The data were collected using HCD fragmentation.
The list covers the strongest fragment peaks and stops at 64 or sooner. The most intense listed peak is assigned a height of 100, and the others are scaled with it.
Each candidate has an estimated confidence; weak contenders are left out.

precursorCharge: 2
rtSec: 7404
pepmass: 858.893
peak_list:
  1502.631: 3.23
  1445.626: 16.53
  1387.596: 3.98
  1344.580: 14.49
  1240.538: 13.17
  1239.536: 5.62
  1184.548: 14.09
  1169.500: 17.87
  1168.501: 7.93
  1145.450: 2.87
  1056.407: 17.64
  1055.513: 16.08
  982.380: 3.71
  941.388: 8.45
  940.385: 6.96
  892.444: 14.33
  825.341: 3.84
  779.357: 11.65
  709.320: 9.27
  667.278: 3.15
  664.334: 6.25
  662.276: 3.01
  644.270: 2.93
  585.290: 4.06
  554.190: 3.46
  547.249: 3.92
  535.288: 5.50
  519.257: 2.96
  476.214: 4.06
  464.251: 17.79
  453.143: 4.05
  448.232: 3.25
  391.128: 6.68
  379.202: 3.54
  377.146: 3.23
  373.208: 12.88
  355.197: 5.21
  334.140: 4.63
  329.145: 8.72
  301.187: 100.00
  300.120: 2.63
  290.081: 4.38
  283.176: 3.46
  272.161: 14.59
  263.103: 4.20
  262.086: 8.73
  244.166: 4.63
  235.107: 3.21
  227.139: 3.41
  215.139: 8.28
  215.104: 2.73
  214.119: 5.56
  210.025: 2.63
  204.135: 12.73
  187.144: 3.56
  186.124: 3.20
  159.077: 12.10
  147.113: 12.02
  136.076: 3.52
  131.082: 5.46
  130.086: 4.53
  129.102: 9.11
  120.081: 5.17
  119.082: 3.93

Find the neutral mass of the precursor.
By the relation M = (m/z − 1.00728) × 2, M is 1715.771 Da.

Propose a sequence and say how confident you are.
#1 SAITC(+57.02)EYLDEAYPGK (very high)

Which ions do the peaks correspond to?
m/z 129.102: y1-18
m/z 130.086: y1-17
m/z 131.082: a2
m/z 136.076: immonium Y
m/z 147.113: y1
m/z 159.077: b2
m/z 186.124: y2-18
m/z 187.144: internal IT-28
m/z 204.135: y2
m/z 215.139: internal IT
m/z 235.107: internal AY
m/z 244.166: a3
m/z 262.086: internal TC(+57.02)
m/z 272.161: b3
m/z 283.176: y3-18
m/z 290.081: internal C(+57.02)E
m/z 301.187: y3
m/z 355.197: b4-18
m/z 373.208: b4
m/z 391.128: internal TC(+57.02)E
m/z 453.143: internal C(+57.02)EY
m/z 464.251: y4
m/z 535.288: y5
m/z 554.190: internal TC(+57.02)EY
m/z 644.270: b6-18
m/z 662.276: b6
m/z 664.334: y6
m/z 779.357: y7
m/z 825.341: b7
m/z 892.444: y8
m/z 1055.513: y9
m/z 1184.548: y10
m/z 1344.580: y11
m/z 1445.626: y12

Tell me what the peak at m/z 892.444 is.
m/z 892.444 corresponds to y8, i.e. the last 8 residues (LDEAYPGK), charge 1+.

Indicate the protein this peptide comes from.
Glutathione S-transferase omega-1 (GSTO1, P78417), residues 86 to 100.